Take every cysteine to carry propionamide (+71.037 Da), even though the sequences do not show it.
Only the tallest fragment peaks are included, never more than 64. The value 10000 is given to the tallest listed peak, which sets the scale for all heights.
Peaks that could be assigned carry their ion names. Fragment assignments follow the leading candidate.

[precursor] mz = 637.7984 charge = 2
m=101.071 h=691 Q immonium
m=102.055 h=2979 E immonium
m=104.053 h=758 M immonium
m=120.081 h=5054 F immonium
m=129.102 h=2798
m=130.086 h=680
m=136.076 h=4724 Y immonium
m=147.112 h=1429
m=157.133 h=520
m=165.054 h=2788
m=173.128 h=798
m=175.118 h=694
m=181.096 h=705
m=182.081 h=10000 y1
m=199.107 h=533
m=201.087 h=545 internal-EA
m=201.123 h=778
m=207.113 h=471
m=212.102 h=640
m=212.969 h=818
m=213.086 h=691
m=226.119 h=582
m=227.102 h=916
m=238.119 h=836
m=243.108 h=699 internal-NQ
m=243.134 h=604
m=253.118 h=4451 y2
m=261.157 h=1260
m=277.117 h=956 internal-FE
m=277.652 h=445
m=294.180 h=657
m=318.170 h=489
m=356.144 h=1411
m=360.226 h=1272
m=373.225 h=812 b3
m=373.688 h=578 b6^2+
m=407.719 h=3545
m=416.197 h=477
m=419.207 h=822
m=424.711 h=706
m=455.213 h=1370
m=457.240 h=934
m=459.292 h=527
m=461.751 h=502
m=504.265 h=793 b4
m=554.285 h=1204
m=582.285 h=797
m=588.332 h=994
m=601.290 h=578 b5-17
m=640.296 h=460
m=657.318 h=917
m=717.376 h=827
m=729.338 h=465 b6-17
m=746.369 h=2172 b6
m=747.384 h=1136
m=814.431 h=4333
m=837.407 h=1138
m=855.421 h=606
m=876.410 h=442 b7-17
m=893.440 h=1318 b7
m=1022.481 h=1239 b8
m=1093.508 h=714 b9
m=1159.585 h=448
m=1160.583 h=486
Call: KLMMNQFEAY - secure
Theoretical neutral mass: 1273.5835 Da | Precursor mass error: -1.0 ppm | Share of listed intensity explained: 47% | Bond coverage: 6 of 9 | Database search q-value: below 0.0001
Another precursor seems to contribute: NPSTSLGPTLEPEEVVNK, 3+, precursor 637.66. Ions: y1 147.11, b2 212.10, y2 261.16, y3 360.23, y4 459.29, y5 588.33, b7 657.32, y6 717.38, y7 814.43, b9 855.42

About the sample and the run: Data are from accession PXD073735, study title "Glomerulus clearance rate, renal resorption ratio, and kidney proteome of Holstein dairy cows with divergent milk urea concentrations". The origin of the sample is Bos taurus. Recorded for this sample: strain: German Holstein; material: kidney cortex and medulla; medium: total mixed ration, 15% crude protein. For digestion, trypsin was used. Spectrometer: Q Exactive HF.